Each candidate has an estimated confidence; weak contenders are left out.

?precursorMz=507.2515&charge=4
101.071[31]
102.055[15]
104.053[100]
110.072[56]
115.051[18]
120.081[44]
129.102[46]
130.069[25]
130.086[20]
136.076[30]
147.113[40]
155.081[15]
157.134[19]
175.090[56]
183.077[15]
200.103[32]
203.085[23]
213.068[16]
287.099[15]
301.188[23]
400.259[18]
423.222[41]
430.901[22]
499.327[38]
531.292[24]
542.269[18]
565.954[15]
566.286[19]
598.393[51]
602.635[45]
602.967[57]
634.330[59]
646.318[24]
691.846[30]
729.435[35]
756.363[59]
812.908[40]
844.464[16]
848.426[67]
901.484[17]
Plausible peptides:
#1 MAQALEDLRSQHDEQVR (99%)
PTMs: none | Formula: C82H136N28O30S | Theoretical neutral mass: 2024.9698 Da | Precursor error: +3.5 ppm | Share of listed intensity explained: 53% | Backbone bonds with an ion: 8 of 16 | Protein match: Lamin-B2 (Lmnb2, P21619) | Measured neutral mass: 2024.977 Da
Ions assigned:
531.29: y4
646.32: y5
634.33: y10^2
423.22: y10^3
691.85: y11^2
756.36: y12^2
812.91: y13^2
542.27: y13^3
848.43: y14^2
565.95: y14^3
203.09: b2
175.09: a2
200.10: int. AQ
101.07: imm(Q)
102.06: imm(E)
104.05: imm(M)
110.07: imm(H)
566.29: y14^3 iso1

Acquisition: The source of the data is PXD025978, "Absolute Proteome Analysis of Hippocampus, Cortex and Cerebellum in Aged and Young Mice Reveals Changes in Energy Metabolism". This sample is of Mus musculus origin. Recorded for this sample: strain: C57BL/10J; extract: SDS lysate, MED FASP LysC and trypsin digest. The digest was prepared with trypsin. Acquisition: HCD on Q Exactive HF.